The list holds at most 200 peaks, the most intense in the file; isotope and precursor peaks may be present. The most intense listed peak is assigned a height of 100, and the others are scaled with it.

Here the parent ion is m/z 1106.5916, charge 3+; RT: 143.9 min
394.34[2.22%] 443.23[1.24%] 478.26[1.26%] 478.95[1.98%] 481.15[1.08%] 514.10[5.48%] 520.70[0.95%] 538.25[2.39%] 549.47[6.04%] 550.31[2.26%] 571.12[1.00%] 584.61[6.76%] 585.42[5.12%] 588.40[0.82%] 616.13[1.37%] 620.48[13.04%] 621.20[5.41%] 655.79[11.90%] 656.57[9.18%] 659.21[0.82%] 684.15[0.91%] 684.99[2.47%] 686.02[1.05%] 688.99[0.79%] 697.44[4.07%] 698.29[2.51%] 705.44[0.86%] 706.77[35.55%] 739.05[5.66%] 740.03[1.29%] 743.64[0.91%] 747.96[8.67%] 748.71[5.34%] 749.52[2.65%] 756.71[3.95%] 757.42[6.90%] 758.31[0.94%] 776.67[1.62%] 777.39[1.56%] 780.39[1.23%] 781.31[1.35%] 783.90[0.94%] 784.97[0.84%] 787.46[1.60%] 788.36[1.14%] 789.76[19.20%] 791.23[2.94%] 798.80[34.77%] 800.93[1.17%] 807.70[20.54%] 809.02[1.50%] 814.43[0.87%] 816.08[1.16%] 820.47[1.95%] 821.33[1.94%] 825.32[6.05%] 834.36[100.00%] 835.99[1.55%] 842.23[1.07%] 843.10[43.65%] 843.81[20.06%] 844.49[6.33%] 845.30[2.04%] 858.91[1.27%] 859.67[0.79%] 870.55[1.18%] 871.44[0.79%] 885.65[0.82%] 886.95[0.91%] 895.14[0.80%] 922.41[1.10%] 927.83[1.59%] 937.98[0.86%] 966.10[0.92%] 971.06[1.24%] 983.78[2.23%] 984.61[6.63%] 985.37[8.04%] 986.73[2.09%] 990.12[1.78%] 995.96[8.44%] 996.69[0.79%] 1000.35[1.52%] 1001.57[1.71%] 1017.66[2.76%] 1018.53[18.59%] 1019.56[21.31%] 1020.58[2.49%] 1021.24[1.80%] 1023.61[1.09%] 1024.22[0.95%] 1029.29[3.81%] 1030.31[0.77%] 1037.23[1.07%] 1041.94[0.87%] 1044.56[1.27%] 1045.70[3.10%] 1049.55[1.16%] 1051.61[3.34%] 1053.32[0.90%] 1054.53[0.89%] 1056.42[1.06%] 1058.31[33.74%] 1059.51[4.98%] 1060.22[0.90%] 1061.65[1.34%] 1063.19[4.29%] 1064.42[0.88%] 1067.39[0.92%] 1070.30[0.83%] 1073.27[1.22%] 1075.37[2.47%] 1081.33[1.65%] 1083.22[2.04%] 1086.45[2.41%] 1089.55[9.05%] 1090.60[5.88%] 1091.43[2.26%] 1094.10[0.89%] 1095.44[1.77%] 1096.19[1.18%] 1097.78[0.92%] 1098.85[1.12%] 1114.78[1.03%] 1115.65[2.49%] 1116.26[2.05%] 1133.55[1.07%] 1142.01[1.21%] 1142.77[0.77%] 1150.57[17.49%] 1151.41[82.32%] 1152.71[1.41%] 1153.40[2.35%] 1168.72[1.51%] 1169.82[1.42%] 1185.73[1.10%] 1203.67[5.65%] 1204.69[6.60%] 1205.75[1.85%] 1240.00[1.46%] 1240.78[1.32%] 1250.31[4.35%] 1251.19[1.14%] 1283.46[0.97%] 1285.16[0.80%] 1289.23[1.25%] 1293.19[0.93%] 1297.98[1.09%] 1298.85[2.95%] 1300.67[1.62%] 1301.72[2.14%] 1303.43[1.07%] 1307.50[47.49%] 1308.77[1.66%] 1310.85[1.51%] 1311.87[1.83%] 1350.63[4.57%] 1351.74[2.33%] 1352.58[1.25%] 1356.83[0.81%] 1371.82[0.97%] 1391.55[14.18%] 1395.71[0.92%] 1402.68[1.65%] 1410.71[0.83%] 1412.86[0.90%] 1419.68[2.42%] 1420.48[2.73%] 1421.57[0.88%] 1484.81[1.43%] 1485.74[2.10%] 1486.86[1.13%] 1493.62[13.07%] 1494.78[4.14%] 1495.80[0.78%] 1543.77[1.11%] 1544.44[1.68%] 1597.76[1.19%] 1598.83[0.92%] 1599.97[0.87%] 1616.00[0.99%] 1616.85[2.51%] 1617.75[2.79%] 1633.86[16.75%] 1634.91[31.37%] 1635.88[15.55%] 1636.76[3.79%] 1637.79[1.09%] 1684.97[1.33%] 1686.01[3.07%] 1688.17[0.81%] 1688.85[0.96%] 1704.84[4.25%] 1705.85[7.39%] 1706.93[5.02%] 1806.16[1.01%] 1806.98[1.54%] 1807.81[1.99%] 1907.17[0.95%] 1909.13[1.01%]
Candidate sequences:
  (+229.16)-K(+229.16)AEPAAAAAATTTAPWFNAPTNPAGFTTL (99%)
Calculated mass: 3316.7498 Da
Mass error: +1.0 ppm
Source protein: Uncharacterized protein (PAPYR_10345, A0ABQ8U8S4)
Protein positions: 333-361
Species: Paratrimastix pyriformis
Measured neutral mass: 3316.753 Da
Annotation:
394.34,b3^2
538.25,y5
549.47,b7^2
620.48,b9^2
655.79,b10^2
706.77,b11^2
747.96,b12-H2O^2
807.70,b13^2
834.36,b14-H2O^2 or b14-NH3^2
843.10,b14^2
984.61,b16^2
1018.53,y10
1058.31,b17^2
1089.55,y11
1090.60,y11+i
1150.57,b19^2
1203.67,y12
1350.63,y13
1351.74,y13+i
1616.85,y15-NH3
1617.75,y15-NH3+i
1633.86,y15
1704.84,y16

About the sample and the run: Taxonomy: Paratrimastix pyriformis. The sample: material: cells; tmt channels: differential centrifugation subcellular fractions (LOPIT). Proteolysis was carried out with trypsin. Acquisition details: instrument Orbitrap Fusion, fragmentation CID. Fragments were measured at unit resolution, so match them within 0.5 m/z.